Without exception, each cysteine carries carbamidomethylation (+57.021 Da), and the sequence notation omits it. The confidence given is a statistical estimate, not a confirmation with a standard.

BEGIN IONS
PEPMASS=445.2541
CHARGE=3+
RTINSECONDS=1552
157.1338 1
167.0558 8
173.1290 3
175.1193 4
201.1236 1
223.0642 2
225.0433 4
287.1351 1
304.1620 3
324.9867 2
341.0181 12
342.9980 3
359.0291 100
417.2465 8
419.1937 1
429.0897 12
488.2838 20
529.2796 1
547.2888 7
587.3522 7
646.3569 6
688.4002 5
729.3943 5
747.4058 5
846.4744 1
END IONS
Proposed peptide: KPYSAVTVAIER
Confidence: very high
Elemental formula: C60H100N16O18; Calculated monoisotopic mass: 1332.7402 Da; Precursor error: +0.2 ppm; Backbone bonds with an ion: 7 of 11; Observed mass: 1332.740 Da
Fragment assignments:
  175.1193 y1
  304.1620 y2
  417.2465 y3
  488.2838 y4
  587.3522 y5
  688.4002 y6
  547.2888 b5
  646.3569 b6
  747.4058 b7
  846.4744 b8
  287.1351 y2-NH3
  529.2796 b5-H2O
  729.3943 b7-H2O
  419.1937 int. PYSA

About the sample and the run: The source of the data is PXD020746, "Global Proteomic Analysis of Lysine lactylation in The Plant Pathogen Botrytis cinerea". The sample: organism: Botrytis cinerea; strain: B05.10; material: mycelium; genotype: wild type; medium: YEPD; extract: anti-lactyllysine enriched tryptic peptides. The protease used was trypsin. MS/MS on Q Exactive HF, fragmentation by HCD.